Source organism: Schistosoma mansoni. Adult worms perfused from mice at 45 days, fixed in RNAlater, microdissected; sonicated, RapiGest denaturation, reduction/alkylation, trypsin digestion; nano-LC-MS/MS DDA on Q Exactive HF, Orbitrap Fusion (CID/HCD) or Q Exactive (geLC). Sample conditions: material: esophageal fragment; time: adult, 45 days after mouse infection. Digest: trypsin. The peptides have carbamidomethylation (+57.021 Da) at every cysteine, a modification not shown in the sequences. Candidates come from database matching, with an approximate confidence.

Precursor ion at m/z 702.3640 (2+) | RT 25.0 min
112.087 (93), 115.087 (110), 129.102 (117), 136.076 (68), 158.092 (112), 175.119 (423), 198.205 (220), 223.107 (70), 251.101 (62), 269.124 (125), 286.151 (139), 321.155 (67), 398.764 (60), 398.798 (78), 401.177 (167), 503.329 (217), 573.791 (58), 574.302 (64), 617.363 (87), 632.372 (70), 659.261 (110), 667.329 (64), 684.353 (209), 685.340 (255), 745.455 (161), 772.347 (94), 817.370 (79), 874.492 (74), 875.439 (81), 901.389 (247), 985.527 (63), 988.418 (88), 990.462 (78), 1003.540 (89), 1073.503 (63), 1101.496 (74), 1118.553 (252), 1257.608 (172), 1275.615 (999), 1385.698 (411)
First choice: ERDEELESLRK - high
Formula: C57H98N18O23 | Mass error: +5.9 ppm | Explained intensity: 36% | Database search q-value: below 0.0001 | Order not shown by the fragments: E1-R2
Peak identities: R-NH3 immonium (112.09); y1-H2O (129.10); b2-NH3 (269.12); b2 (286.15); b3 (401.18); y4 (503.33); y5 (632.37); b5 (659.26); y6 (745.46); b6 (772.35); y7 (874.49); b7 (901.39); y8-H2O (985.53); b8 (988.42); y8 (1003.54); a9 (1073.50); b9 (1101.50); b10 (1257.61)